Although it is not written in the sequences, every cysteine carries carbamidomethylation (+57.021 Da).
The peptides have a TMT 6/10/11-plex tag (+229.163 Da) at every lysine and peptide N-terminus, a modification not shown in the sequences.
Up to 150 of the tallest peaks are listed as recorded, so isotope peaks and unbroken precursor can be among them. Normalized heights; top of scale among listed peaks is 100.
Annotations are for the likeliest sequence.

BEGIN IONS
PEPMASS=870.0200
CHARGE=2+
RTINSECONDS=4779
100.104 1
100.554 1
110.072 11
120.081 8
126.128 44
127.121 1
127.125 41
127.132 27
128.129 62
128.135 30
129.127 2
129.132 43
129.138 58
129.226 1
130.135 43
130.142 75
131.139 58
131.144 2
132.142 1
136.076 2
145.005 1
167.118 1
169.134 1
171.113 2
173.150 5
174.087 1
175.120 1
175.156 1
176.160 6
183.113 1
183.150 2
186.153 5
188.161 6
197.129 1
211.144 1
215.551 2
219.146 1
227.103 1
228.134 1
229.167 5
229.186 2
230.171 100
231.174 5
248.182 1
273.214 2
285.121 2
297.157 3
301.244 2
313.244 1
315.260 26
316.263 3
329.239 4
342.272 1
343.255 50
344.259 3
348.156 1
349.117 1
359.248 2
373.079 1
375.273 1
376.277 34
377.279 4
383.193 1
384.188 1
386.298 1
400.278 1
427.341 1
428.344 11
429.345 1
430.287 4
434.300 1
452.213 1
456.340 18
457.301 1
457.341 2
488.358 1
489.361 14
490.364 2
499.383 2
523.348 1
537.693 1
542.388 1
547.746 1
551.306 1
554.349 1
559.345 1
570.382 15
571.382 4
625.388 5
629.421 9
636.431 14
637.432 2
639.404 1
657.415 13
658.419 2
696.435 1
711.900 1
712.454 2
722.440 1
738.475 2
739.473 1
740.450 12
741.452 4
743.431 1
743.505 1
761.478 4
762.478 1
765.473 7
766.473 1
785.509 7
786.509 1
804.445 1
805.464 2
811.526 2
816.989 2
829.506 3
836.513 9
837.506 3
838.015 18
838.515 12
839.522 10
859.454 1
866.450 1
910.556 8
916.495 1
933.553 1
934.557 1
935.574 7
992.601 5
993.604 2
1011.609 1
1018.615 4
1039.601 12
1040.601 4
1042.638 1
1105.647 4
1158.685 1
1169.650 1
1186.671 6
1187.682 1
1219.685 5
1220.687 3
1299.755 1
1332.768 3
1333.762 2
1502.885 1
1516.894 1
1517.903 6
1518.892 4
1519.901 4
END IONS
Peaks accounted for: imm F (120.08), tag reporter (126.13), tag reporter (127.12), tag reporter (127.13), tag reporter (127.13), tag reporter (128.13), tag reporter (128.14), tag reporter (129.13), tag reporter (129.13), tag reporter (129.14), tag reporter (130.14), tag reporter (130.14), tag reporter (131.14), tag reporter (131.14), tag reporter 13C (132.14), internal VA (171.11), internal IN (228.13), intact tag (230.17), intact tag 13C (231.17), a1 (315.26), a1 13C (316.26), b1 (343.26), b1 13C (344.26), internal AEF (348.16), internal NSM[Oxidation] (349.12), y1-NH3 (359.25), y1 (376.28), y1 13C (377.28), a2 (428.34), a2 13C (429.35), b2 (456.34), b2 13C (457.34), y2 (489.36), y2 13C (490.36), a3 (542.39), b3 (570.38), b3 13C (571.38), a4 (629.42), y3 (636.43), y3 13C (637.43), b4-H2O (639.40), b4 (657.42), b4 13C (658.42), b5-CH4SO (740.45), b5-CH4SO 13C (741.45), y4 (765.47), y4 13C (766.47), b5 (804.45), y5 (836.51), precursor-CH4SO 2+ (838.02), precursor-CH4SO 2+ 13C (838.52), b6-CH4SO (839.52), b7-CH4SO (910.56), y6 (935.57), y7-CH4SO (1018.62), b8-CH4SO (1039.60), b8-CH4SO 13C (1040.60), y8-CH4SO (1105.65), y8 (1169.65), b9-CH4SO (1186.67), b9-CH4SO 13C (1187.68), y9-CH4SO (1219.69), y9-CH4SO 13C (1220.69), b10-CH4SO (1299.76), y10-CH4SO (1332.77), y10-CH4SO 13C (1333.76)
Call: LINSM[Oxidation]VAEFLK
Reliability: 0.99
Mass error: +8.6 ppm | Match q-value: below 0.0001 | Organism: Mus musculus

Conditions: Taxonomy: Mus musculus. Experimental condition: material: skeletal muscle. The protein sample was treated with trypsin for digestion. These spectra were measured on Q Exactive HF.